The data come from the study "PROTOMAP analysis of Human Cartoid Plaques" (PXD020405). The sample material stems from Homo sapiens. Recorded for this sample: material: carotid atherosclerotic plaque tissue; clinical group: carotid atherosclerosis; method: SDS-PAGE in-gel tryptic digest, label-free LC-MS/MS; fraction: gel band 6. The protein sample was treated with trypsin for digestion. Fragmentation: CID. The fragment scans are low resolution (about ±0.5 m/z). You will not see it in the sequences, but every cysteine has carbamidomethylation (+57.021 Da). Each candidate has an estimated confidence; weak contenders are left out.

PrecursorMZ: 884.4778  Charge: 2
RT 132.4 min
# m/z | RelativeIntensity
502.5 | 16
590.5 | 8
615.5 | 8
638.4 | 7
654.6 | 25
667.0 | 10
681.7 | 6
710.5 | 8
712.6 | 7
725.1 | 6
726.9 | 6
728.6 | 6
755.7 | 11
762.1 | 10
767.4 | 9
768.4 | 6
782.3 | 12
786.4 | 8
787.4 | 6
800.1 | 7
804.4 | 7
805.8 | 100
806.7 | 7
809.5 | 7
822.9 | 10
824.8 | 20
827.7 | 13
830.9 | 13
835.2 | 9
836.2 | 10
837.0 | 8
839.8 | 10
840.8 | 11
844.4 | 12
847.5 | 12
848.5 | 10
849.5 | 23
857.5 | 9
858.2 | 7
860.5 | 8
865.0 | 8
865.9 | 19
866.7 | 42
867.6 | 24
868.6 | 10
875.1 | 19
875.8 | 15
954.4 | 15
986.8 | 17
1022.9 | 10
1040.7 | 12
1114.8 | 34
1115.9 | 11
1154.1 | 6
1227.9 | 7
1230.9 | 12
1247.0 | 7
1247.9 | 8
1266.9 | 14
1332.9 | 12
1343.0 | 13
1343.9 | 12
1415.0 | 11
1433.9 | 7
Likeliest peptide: ASPVADIQEEILNAAVK, confident, 99%
Formula: C77H130N20O27 | Calculated monoisotopic mass: 1766.9414 Da | Matched intensity: 34% | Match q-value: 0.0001 | Residues the ladder does not order: A1-S2, P3-A5, N13-K17
Fragment matches: [(502.5, "y5"), (615.5, "y6"), (728.6, "y7"), (986.8, "y9"), (1114.8, "y10"), (1227.9, "y11"), (1343.0, "y12"), (805.8, "y15^2"), (654.6, "b7"), (1040.7, "b10"), (1266.9, "b12"), (1433.9, "b14-H2O"), (1115.9, "y10 iso1"), (1343.9, "y12 iso1")]